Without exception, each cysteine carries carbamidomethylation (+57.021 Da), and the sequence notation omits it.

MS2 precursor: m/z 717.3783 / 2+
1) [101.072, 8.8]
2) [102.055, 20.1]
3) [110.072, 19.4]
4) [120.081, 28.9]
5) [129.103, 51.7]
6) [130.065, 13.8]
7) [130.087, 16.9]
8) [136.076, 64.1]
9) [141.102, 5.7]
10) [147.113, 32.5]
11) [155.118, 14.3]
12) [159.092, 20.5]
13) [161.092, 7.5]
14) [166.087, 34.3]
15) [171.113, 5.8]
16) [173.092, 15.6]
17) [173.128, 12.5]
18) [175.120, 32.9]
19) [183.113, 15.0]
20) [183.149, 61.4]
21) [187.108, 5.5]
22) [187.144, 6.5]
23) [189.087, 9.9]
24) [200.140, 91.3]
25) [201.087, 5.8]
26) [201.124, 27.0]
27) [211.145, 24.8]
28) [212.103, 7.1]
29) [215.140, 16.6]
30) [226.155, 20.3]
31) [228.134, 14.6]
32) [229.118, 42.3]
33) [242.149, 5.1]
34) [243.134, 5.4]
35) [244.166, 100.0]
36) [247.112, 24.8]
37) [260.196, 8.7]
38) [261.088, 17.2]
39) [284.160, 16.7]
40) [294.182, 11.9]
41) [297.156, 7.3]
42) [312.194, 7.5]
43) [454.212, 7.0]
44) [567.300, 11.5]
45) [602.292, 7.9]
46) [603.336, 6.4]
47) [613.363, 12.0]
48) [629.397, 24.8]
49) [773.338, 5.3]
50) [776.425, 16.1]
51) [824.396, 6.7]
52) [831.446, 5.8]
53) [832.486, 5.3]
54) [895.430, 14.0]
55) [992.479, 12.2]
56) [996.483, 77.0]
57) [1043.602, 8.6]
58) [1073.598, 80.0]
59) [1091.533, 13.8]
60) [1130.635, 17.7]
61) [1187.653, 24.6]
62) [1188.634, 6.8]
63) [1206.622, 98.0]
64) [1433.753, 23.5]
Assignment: NIPITAQELCFK [secure, 99%]
PTMs: only the fixed ones
Elemental formula: C64H104N16O19S
Calculated mass: 1432.7384 Da
Bond coverage: 8 of 11
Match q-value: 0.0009
Species: Trypanosoma brucei
Observed mass: 1432.742 Da
Assignments: 147.11 is y1, 294.18 is y2, 454.21 is y3, 567.30 is y4, 824.40 is y6, 895.43 is y7, 996.48 is y8, 1206.62 is y10, 228.13 is b2, 129.10 is y1-H2O, 130.09 is y1-NH3, 200.14 is a2, 1433.75 is prec, 312.19 is int PIT, 101.07 is Q immonium, 102.06 is E immonium, 120.08 is F immonium

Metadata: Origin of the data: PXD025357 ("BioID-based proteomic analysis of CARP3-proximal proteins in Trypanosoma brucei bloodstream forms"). The sample is from Trypanosoma brucei. The sample: material: cells; time: bloodstream form. enzyme=trypsin. Which instrument? Q Exactive. Multiply charged fragments may be listed at their singly charged m/z, since the data were charge-deconvoluted.